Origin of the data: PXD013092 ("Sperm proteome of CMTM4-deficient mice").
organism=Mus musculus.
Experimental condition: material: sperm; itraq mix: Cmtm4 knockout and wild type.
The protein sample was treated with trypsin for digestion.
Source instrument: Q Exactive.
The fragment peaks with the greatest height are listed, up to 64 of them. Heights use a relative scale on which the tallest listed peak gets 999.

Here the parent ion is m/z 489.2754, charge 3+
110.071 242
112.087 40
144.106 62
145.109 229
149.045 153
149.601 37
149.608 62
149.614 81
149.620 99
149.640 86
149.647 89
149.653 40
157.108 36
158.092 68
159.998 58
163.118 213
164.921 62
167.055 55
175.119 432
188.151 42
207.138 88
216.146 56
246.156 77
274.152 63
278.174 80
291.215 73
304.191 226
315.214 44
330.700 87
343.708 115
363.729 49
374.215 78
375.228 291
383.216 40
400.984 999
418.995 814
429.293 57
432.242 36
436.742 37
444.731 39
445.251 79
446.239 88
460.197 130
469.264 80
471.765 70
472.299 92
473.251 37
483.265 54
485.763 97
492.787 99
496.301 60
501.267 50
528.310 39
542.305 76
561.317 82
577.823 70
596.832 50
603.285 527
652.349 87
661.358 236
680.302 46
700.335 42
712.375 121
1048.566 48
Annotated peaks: 175.119 y(1) +R | 383.216 y(3) +AH | 496.301 y(4) +I | 712.375 y(6) +SE | 492.787 y(7)^2 +K(+144.10) | 561.317 y(8)^2 +H | 596.832 y(9)^2 +A | 274.152 b(1) +(+144.10)-E | 485.763 b(6)^2 | 542.305 b(7)^2 +I | 577.823 b(8)^2 +A | 157.108 y(1)-H2O | 158.092 y(1)-NH3 | 246.156 a(1) | 110.071 Imm-H | 112.087 Imm-R-NH3 | 145.109 intact tag
Proposed sequence: (+144.10)-EAHK(+144.10)SEIAHR
Reliability: near certain, 99%
Modified residues: an iTRAQ 4-plex tag on the N-terminus and an iTRAQ 4-plex tag on K4; Elemental formula: C57[13C]6H104N20[15N]2O18; Theoretical neutral mass: 1464.8041 Da; Mass error: +0.2 ppm; Bonds covered: 8 of 9; Source protein: Albumin (Alb, P07724); Taxon: Mus musculus; Order taken from the database: S5-E6